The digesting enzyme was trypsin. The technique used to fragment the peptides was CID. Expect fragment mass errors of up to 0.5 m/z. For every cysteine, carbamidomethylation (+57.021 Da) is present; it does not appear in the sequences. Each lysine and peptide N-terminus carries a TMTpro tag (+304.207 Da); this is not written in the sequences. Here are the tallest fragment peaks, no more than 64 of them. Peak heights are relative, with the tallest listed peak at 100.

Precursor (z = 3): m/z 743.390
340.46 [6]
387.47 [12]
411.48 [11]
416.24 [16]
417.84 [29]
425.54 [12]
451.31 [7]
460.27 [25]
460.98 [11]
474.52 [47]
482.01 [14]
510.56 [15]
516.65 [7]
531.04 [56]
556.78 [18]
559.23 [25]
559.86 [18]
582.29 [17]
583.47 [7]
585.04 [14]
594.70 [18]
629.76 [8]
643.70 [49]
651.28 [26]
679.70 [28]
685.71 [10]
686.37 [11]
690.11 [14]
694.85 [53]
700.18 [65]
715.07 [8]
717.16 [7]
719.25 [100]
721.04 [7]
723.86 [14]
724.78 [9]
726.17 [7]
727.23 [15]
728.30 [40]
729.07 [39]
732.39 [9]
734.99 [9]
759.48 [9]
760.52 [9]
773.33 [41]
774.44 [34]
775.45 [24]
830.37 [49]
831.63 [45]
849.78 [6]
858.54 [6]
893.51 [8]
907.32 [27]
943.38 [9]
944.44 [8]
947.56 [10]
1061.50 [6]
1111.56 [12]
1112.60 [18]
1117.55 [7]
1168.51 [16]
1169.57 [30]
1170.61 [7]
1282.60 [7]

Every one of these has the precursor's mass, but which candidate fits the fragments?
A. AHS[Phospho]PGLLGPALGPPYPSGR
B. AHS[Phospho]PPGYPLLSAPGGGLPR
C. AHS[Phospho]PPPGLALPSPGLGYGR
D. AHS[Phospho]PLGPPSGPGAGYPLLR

Candidate A. Matched ions (b and y): 23 for A, 7 for B, 6 for C and 8 for D.

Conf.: near certain, 99%
Labelled peaks: b11 2+ = 700.18, b7 2+ = 531.04, b10 2+ = 643.70, y8 = 830.37, b6 2+ = 474.52, y7 = 773.33, b12 2+ or b13-H3PO4 2+ = 728.30, b5 2+ = 417.84, b12-H3PO4 2+ = 679.70, b15 2+ = 907.32, b11-H3PO4 2+ = 651.28, b8 2+ or b9-H3PO4 2+ = 559.23, b10-H3PO4 2+ = 594.70, y11 2+ = 556.78, b3-H3PO4 = 582.29, y4 = 416.24, y12 = 1168.51, b8-H3PO4 2+ = 510.56, b7-H3PO4 2+ = 482.01, y12 2+ = 585.04, y11 = 1111.56, y7 2+ = 387.47, b6-H3PO4 2+ = 425.54, b6 = 947.56, y9 = 943.38, b3-H3PO4 M+1 = 583.47, b8 = 1117.55